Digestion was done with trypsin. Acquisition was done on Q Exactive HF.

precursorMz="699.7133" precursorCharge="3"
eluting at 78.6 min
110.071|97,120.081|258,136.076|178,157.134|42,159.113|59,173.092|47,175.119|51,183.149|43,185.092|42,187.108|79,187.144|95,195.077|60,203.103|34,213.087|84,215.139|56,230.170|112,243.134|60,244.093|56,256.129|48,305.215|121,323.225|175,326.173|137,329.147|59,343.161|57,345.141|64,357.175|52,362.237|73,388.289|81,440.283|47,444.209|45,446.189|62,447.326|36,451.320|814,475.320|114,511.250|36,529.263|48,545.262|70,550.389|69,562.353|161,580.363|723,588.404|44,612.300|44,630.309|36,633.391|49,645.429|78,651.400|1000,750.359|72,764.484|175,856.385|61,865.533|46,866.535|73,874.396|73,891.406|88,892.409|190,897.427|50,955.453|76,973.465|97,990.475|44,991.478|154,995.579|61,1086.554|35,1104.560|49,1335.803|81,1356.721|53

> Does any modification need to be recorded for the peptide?
Yes, specifically a TMTpro tag on K17.

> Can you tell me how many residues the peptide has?
17 residues in total.

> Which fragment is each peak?
451.32 y1 +K[TMTpro] | 580.36 y2 +E | 651.40 y3 +A | 764.48 y4 +L | 865.53 y5 +T | 187.11 b2 +VS | 891.41 b9 | 990.48 b10 +V | 562.35 y2-H2O | 633.39 y3-H2O | 256.13 b3-H2O | 357.18 b4-H2O | 529.26 b6-H2O | 630.31 b7-H2O | 159.11 a2 | 173.09 TA internal | 185.09 TT-H2O internal | 187.14 TL-CO internal | 203.10 TT internal | 215.14 TL internal | 243.13 IE internal | 244.09 QD internal | 343.16 QDV internal | 345.14 TQD internal | 444.21 TQDV internal | 446.19 TTQD internal | 305.22 tag ion

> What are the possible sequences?
VSSTATTQDVIETLAEK[TMTpro], 0.99

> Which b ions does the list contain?
b2, b9 and b10.

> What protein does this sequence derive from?
Afadin (Afdn, O35889), residues 62 to 78 (other genes whose proteins hold it: 1).

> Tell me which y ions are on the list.
y1, y2, y3, y4 and y5.